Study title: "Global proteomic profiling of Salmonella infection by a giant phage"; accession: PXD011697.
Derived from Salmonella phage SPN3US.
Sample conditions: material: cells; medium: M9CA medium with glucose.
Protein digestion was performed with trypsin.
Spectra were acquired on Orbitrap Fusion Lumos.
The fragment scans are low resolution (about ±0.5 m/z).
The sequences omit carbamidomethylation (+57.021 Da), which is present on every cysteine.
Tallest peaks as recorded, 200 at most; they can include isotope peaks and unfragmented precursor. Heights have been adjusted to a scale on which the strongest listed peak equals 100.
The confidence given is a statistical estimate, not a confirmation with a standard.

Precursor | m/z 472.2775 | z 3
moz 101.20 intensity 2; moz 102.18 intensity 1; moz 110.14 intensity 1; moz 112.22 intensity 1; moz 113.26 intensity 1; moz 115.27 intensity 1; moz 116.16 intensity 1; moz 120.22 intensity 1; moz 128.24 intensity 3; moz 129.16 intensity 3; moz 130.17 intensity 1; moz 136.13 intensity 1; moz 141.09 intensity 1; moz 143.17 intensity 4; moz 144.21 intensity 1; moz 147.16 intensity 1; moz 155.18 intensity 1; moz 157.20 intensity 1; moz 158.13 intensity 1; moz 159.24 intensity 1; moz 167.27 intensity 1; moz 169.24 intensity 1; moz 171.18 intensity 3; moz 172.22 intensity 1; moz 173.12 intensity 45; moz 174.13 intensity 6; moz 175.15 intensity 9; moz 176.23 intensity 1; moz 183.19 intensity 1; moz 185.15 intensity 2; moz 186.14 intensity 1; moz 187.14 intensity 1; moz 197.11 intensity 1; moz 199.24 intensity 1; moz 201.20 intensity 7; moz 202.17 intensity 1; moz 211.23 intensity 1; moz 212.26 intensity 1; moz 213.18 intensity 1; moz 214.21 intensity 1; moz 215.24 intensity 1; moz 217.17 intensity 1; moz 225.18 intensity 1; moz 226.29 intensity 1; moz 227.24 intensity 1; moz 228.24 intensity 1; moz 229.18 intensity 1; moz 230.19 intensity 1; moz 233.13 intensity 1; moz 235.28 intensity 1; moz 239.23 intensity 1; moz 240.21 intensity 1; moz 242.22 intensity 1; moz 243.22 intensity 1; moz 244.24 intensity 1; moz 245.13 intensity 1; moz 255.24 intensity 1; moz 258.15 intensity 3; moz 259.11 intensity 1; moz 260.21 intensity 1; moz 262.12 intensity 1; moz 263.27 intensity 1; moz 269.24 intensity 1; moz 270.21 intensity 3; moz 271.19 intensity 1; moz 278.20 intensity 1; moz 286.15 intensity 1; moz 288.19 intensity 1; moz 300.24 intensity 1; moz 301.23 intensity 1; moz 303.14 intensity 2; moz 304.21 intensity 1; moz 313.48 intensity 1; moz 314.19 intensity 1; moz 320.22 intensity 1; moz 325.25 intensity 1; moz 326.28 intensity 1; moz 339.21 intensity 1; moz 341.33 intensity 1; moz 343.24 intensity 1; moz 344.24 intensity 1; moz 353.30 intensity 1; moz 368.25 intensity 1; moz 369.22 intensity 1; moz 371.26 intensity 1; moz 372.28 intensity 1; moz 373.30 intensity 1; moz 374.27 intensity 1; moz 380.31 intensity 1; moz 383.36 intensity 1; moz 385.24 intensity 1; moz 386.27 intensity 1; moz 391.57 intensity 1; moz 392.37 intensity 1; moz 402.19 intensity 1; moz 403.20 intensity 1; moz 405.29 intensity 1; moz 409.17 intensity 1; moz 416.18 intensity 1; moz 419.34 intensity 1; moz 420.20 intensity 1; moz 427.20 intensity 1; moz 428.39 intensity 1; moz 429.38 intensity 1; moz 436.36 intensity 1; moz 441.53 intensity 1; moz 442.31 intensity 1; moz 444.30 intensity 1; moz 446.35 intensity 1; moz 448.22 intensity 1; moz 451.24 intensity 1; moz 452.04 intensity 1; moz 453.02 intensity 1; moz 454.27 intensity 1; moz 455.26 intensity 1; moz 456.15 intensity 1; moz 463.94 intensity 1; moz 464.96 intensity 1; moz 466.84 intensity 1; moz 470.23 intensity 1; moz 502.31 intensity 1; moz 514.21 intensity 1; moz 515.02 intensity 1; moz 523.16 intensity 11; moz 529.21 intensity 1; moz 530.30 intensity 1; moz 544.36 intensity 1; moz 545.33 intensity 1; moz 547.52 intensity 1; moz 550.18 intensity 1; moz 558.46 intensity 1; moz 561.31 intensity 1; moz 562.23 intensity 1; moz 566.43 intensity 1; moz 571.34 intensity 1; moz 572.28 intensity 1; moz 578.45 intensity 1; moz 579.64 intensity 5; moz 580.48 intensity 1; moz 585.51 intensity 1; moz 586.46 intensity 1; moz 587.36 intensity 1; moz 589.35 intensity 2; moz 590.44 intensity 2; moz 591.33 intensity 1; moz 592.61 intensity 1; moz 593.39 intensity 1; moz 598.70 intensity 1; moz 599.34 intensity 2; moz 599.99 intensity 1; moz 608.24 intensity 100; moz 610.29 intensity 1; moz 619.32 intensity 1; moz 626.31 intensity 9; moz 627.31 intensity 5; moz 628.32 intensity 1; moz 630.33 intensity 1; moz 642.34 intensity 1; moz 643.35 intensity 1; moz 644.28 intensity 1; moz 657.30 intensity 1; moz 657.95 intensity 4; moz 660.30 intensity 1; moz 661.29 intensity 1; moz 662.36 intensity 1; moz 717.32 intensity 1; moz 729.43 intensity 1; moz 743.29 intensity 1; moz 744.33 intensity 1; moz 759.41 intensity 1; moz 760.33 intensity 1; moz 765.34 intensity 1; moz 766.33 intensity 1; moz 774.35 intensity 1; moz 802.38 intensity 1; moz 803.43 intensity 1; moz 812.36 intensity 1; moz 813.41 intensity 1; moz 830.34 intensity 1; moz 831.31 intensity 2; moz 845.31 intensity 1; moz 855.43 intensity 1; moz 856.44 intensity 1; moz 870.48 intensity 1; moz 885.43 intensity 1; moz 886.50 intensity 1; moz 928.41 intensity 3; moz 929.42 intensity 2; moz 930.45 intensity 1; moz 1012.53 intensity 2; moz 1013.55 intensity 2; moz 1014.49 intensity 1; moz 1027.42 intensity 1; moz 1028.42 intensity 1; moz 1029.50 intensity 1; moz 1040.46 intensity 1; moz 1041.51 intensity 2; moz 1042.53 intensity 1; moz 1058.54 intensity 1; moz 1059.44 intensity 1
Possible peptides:
- TVGLVYRPGSPLR [very high, 99%]
PTMs: none; Chemical formula: C64H107N19O17; Calculated mass: 1413.8092 Da; Error: +1.0 ppm; Intensity explained: 60%; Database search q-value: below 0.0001; Precursor neutral mass: 1413.811 Da; Stretches of unproven order: T1-V2, V5-R7, P8-L12
Annotation: 101.20: b2^2+; 173.12: a2; 175.15: y1; 201.20: b2; 258.15: b3; 270.21: y2-H2O; 523.16: y9^2+; 579.64: y10^2+; 608.24: y11^2+; 626.31: y6; 627.31: y6 iso1; 1013.55: b10-NH3; 1014.49: b10-NH3 iso1